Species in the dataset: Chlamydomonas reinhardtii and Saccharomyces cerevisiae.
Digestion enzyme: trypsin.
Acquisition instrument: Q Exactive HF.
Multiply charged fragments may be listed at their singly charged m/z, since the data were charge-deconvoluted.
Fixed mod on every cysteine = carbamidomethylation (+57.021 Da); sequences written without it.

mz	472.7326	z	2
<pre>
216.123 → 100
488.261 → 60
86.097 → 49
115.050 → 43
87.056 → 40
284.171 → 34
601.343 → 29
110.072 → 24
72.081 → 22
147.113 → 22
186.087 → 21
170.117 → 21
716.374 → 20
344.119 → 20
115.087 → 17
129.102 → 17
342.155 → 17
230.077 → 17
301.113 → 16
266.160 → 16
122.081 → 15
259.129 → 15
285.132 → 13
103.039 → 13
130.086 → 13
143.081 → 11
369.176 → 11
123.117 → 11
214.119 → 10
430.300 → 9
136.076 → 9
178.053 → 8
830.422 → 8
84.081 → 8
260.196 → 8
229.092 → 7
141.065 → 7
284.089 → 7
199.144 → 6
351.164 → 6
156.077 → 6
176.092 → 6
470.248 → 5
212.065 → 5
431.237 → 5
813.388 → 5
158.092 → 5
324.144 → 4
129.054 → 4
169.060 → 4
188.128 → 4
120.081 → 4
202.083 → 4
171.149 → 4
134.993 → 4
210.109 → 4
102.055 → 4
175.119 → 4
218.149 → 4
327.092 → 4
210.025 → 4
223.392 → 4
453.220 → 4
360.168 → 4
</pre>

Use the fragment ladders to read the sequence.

Taking the precursor at m/z 472.7326 with its charge of 2+, we get a neutral mass of 943.451 Da.

y-ion series, C-terminus onward, starting at 19.018 (water plus a proton):
y1 147.113: +128.095 = K
y2 284.171: +137.058 = H
y3 431.237: +147.066 = F
y4 488.261: +57.024 = G
y5 601.343: +113.082 = L/I
y6 716.374: +115.031 = D
y7 830.422: +114.048 = N
What is left from the last y ion to MH+: 114.04 = a mass that would fit N, or G + G

For the b series, read from the N-terminus and start from a proton (1.007):
b(n) 115.050: +114.043 = a mass that would fit N, or G + G
b(n) 229.092: +114.042 = N
b(n) 344.119: +115.027 = D

Reading, N- to C-terminus: <gap 114.043>NDLGFHK (unresolved stretches are given as masses). L = Leu or Ile.

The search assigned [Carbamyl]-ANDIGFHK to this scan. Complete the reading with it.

114.043: [Carbamyl]-A, 114.043 by calculation
The whole peptide comes to 943.451 Da, against 943.451 measured.

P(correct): 0.85
Ion assignments:
ion	m/z
immonium K-NH3	84.081
immonium L/I	86.097
a1	87.056
immonium H	110.072
b1	115.050
immonium F	120.081
y1-H2O	129.102
y1-NH3	130.086
y1	147.113
internal ND-CO	202.083
b2-NH3	212.065
b2	229.092
internal ND	230.077
y2-H2O	266.160
y2	284.171
internal FH	285.132
b3-NH3	327.092
internal GFH	342.155
b3	344.119
y3	431.237
y4-H2O	470.248
y4	488.261
y5	601.343
y6	716.374
y7-NH3	813.388
y7	830.422